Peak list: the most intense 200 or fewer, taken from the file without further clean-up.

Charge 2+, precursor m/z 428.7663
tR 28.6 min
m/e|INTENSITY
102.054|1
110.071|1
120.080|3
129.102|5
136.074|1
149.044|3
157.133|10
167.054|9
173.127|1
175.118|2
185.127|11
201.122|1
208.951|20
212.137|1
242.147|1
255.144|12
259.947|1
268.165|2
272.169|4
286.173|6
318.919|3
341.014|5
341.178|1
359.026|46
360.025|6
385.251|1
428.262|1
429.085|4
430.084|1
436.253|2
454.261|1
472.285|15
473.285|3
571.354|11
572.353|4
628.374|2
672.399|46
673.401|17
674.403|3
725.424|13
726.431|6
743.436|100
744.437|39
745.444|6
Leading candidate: IALALAER
Certainty: 35%
Other possibilities: LALALAER (35%)
These differ only by I and L, which have the same mass.
Precursor neutral mass: 855.518 Da
Labelled peaks under the best match: 175.118 [y(1)] | 672.399 [y(6)] | 743.436 [y(7)] | 185.127 [b(2)] | 725.424 [y(7)-H2O] | 157.133 [a(2)] | 102.054 [E immonium] | 673.401 [y(6)+i] | 674.403 [y(6)+2i] | 726.431 [y(7)-H2O+i] | 744.437 [y(7)+i] | 745.444 [y(7)+2i]

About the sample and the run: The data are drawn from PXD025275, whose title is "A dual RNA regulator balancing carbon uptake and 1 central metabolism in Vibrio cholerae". The sample was taken from Vibrio cholerae O1 biovar El Tor str. N16961. The proteins underwent trypsin digestion. Mass spectrometer: Q Exactive Plus. Fragmentation method: HCD.